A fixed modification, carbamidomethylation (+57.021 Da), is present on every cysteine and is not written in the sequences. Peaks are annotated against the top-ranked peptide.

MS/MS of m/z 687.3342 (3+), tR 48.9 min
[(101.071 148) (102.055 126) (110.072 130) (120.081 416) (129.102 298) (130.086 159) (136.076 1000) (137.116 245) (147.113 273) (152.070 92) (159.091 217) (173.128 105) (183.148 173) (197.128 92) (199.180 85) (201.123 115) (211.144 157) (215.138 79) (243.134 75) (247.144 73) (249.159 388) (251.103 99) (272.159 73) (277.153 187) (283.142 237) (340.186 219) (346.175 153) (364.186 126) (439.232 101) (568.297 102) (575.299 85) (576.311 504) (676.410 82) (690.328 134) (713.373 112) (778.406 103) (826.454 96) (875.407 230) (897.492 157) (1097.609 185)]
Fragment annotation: none made
Leading candidate: unknown

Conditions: The sample comes from Homo sapiens. Sample conditions: strain: HEK293T; material: nuclear extract pull-down; extract: mononucleosome pull-down, in-gel digest; bait: H2AK119ub1 mononucleosome and unmodified H2A mononucleosome mixed. Digestion was done with trypsin. MS instrument: Q Exactive | fragmentation: HCD.